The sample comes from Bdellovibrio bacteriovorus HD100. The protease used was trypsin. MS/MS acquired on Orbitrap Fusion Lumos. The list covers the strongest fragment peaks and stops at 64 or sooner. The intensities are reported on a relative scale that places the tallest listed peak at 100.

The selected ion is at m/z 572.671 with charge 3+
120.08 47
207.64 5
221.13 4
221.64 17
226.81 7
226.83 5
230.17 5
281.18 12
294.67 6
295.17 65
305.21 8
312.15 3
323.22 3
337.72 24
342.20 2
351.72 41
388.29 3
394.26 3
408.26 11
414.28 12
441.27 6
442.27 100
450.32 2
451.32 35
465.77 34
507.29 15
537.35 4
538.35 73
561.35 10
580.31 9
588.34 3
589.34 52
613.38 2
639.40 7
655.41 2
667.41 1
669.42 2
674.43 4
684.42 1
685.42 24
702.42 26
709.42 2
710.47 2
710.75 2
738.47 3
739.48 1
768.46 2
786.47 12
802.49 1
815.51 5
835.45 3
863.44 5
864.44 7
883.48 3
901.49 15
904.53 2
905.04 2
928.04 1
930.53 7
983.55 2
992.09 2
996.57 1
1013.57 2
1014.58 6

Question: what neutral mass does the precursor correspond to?
1714.991 Da = 3 × (m/z − 1.00728).

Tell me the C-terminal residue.
K, that is, lysine.

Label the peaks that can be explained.
y_1+ 451.32 | y_2+ 538.35 | y_3+ 685.42 | y_4+ 786.47 | y_5+ 901.49 | y_6+ 1014.58 | b_1+ 442.27 | b_1++ 221.64 | b_2+ 589.34 | b_2++ 295.17 | b_3+ 702.42 | b_3++ 351.72 | b_4+ 815.51 | b_4++ 408.26 | b_5+ 930.53 | b_5++ 465.77 | y_3-H2O+ 667.41 | y_4-H2O+ 768.46 | y_5-H2O+ 883.48 | y_6-H2O+ 996.57 | b_3-H2O+ 684.42 | b_6-H2O+ 1013.57 | b_6-H2O++ 507.29 | a_1+ 414.28 | a_2+ 561.35 | a_3+ 674.43 | internal LLD 342.20 | Imm-F 120.08 | cleaved tag 305.21

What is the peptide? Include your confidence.
[+304.2071]-HFLLDTFSK[+304.2071] (prob. 99%)

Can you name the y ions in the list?
y1, y2, y3, y4, y5 and y6.